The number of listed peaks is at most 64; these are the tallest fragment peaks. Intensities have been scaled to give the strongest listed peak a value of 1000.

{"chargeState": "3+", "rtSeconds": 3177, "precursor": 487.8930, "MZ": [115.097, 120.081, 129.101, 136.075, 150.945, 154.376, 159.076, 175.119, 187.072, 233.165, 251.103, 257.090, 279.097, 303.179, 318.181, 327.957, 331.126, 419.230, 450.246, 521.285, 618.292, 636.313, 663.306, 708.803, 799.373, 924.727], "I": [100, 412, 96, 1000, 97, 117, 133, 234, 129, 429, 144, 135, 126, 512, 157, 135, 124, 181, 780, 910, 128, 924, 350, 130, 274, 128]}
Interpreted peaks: 136.075 = immonium Y, 636.313 = y5, 521.285 = y4, 450.246 = y3, 303.179 = y2, 233.165 = a2, 120.081 = immonium F, 663.306 = b6, 799.373 = y6, 175.119 = y1, 318.181 = b3, 251.103 = internal DY-CO, 159.076 = internal GE-CO, 187.072 = internal GE, 618.292 = y5-H2O, 279.097 = internal DY
Call: LFGETDYDAFQR
Estimated probability: 0.99
Modified residues: none
Molecular formula: C66H92N16O22
Theoretical neutral mass: 1460.6572 Da
Share of listed intensity explained: 84%
Organism: Homo sapiens

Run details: Sample: Homo sapiens. Sample conditions: strain: HAP1; material: cells; genotype: ADO knockout, transfected with JUNB-FLAG plasmid; health: chronic myelogenous leukemia derived cell line; treatment: non-targeting control siRNA; dose: 25 nM siRNA; medium: IMDM; extract: JUNB-FLAG immunoprecipitation (Flag-Trap), Arg-C digest. MS2 spectra: HCD, acquired on Orbitrap Eclipse.